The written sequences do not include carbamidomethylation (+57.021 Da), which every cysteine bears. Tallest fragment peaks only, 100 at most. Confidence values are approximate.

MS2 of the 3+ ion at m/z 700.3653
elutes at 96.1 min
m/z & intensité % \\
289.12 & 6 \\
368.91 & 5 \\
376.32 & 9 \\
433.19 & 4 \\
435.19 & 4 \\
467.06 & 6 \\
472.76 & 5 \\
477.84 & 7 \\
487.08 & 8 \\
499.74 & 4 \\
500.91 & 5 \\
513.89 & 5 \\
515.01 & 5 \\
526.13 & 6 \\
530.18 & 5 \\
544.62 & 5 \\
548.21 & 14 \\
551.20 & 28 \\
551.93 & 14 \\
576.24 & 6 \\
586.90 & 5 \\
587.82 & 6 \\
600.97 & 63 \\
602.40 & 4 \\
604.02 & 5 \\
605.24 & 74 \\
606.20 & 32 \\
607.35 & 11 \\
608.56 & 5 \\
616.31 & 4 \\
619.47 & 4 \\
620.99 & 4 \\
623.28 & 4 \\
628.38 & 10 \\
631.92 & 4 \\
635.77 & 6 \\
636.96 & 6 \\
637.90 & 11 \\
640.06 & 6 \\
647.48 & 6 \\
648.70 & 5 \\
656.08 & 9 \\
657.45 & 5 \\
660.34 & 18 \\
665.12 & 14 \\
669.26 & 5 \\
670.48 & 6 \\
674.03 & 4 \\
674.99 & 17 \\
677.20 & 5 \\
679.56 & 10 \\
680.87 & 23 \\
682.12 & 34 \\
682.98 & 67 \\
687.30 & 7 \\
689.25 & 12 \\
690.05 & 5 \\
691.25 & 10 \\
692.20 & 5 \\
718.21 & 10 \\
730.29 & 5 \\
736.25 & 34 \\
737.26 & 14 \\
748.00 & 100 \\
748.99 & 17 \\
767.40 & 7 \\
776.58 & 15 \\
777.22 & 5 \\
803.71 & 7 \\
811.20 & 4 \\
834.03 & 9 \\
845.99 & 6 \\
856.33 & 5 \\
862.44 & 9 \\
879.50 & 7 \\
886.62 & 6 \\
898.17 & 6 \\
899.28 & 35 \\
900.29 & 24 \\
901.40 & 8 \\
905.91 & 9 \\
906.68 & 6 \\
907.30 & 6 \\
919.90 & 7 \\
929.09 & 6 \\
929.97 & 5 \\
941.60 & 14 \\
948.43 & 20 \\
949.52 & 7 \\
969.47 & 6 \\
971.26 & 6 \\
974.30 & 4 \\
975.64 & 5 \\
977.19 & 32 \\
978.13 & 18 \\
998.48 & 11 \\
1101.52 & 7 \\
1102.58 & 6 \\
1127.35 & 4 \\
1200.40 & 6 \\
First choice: LEPHVLVLAEVYMGDGSAAK (prob. 0.99)
PTMs: none; Calculated mass: 2098.0769 Da; Precursor mass error: -1.3 ppm; Bonds covered: 14 of 19; Measured neutral mass: 2098.074 Da; Order not fixed by the main ion series: L1-V5, L8-A9
Assigned peaks: 748.00 is b13++, 605.24 is y7, 600.97 is b11++, 899.28 is y9, 682.12 is b12++, 736.25 is y8, 977.19 is b19++, 606.20 is y7 isotope, 551.20 is b10++, 900.29 is y9 isotope, 776.58 is b14++, 941.60 is b18++, 737.26 is y8 isotope, 548.21 is y6, 689.25 is b6, 998.48 is y10, 718.21 is y8-H2O, 834.03 is b15++, 656.08 is y13++, 905.91 is b17++, 862.44 is b16++, 1101.52 is b10, 1102.58 is b10 isotope, 576.24 is b5, 289.12 is y3, 690.05 is b6 isotope, 530.18 is y6-H2O, 433.19 is y5, 1127.35 is y11, 499.74 is y10++

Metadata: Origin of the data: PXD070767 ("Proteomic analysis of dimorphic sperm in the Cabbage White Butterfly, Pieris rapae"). The sample was taken from Pieris rapae rapae. Sperm from ejaculatory duct separated by panning in PBS with protease inhibitor, pelleted; tryptic peptides on 50 cm PepMap C18, 240 min gradient, Orbitrap Fusion Lumos DDA positive mode, CID MS2; label-free quantification in Proteome Discoverer 2.4. Experimental condition: health: wild-caught adult male. Protein cleavage by trypsin. Instrument: Orbitrap Fusion Lumos, CID. The fragment scans are low resolution (about ±0.5 m/z).